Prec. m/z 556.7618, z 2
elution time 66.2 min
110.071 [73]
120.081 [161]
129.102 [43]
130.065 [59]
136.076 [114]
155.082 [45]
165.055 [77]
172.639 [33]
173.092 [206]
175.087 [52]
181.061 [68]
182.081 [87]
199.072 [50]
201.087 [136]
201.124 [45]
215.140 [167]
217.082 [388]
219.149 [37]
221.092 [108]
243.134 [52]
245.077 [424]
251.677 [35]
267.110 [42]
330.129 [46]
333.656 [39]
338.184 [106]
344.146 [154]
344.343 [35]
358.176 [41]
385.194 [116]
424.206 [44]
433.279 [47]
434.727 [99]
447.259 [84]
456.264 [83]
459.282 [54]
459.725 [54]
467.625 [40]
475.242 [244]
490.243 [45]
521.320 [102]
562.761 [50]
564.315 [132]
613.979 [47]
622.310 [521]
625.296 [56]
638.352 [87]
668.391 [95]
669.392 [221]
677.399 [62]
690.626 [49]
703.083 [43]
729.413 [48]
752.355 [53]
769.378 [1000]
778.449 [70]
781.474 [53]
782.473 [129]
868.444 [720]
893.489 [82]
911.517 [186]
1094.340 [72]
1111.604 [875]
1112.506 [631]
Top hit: DEVFFHRY
P(correct): 99%
Elemental formula: C53H69N13O14
Calculated monoisotopic mass: 1111.5087 Da
Precursor mass error: +0.3 ppm
Explained intensity: 47%
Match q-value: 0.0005
What each peak is: immonium H at 110.07, immonium F at 120.08, immonium Y at 136.08, y1 at 182.08, a2 at 217.08, b2 at 245.08, y2 at 338.18, b3 at 344.15, y5^2+ at 385.19, y6^2+ at 434.73, y3 at 475.24, y7-H2O^2+ at 490.24, y4 at 622.31, y5-NH3 at 752.36, y5 at 769.38, y6 at 868.44

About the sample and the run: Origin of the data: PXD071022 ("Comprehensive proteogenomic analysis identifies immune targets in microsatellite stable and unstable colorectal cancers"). The sample analysed here came from Homo sapiens. Sample conditions: material: primary tumor tissue (large intestine); clinical group: colorectal adenocarcinoma; extract: HLA class I peptides (W6/32 immunoprecipitation). Digestion enzyme: none used. The experiment used Orbitrap Ascend as its mass spectrometer.